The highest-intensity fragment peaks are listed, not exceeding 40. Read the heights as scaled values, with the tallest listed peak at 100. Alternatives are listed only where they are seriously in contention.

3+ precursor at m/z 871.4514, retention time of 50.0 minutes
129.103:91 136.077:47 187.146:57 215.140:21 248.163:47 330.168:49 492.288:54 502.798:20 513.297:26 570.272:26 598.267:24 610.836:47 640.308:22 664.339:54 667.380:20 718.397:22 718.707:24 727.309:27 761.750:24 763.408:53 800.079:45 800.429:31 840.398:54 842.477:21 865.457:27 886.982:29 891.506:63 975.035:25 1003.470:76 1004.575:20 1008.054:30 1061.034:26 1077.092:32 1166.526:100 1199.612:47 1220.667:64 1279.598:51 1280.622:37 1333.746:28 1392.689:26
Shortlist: {"TLDMHELYYLLSEIKVGDIMTK": "very high, 99%"}
Mods: none
Mass error: +1.8 ppm
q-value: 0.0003
Measured neutral mass: 2611.332 Da
Cleavage: one end was not made by the enzyme
Assigned peaks: 129.103: y1-H2O | 136.077: Imm-Y | 187.146: a2 | 215.140: b2 | 248.163: y2 | 330.168: b3 | 492.288: y4 | 502.798: y9 2+ | 570.272: a5 | 598.267: b5 | 610.836: y11 2+ | 640.308: b10 2+ | 664.339: y6 | 667.380: y12 2+ | 727.309: b6 | 763.408: y7 | 800.079: y20 3+ | 840.398: b7 | 865.457: precursor-H2O 3+ | 886.982: y15 2+ | 891.506: y8 | 1003.470: b8 | 1004.575: y9 | 1008.054: y17 2+ | 1061.034: b18 2+ | 1166.526: b9 | 1199.612: y20 2+ | 1220.667: y11 | 1279.598: b10 | 1333.746: y12 | 1392.689: b11

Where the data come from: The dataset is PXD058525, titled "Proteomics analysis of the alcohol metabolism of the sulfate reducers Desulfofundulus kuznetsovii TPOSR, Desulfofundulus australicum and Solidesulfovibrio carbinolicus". Recorded for this sample: material: cells; genotype: wild type; treatment: electron donor: ethanol; dose: 20 mM; medium: sulfate basal medium with cobalt and vitamin B12; time: mid-exponential phase. Enzyme: trypsin. Note that the data were acquired on Orbitrap Exploris 480 with HCD fragmentation.